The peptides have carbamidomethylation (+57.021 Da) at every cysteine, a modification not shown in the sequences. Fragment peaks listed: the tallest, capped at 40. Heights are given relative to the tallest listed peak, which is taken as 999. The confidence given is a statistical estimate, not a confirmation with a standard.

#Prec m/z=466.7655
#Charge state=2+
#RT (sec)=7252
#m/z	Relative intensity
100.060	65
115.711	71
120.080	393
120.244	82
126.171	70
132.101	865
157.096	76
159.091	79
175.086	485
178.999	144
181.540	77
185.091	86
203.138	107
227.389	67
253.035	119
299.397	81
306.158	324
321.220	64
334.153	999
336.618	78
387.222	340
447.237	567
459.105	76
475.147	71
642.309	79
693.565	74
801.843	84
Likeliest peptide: FWIVPSAL (prob. 98%)
Elemental formula: C48H69N9O10
Theoretical neutral mass: 931.5167 Da
Mass error: -0.3 ppm
Explained intensity: 68%
Bond coverage: 5 of 7
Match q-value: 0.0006
Measured neutral mass: 931.516 Da
Residues whose order the peaks leave open: F1-W2, P5-S6
Peak annotations: 120.080 (immonium F); 132.101 (y1); 157.096 (PS-28 internal); 159.091 (immonium W); 185.091 (PS internal); 203.138 (y2); 306.158 (a2); 334.153 (b2); 387.222 (y4); 447.237 (b3)

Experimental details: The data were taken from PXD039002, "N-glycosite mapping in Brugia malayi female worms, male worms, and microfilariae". In terms of species, the sample is from Brugia malayi. Protease for the digest: trypsin. The instrument in this experiment was Q Exactive; ions were fragmented by HCD.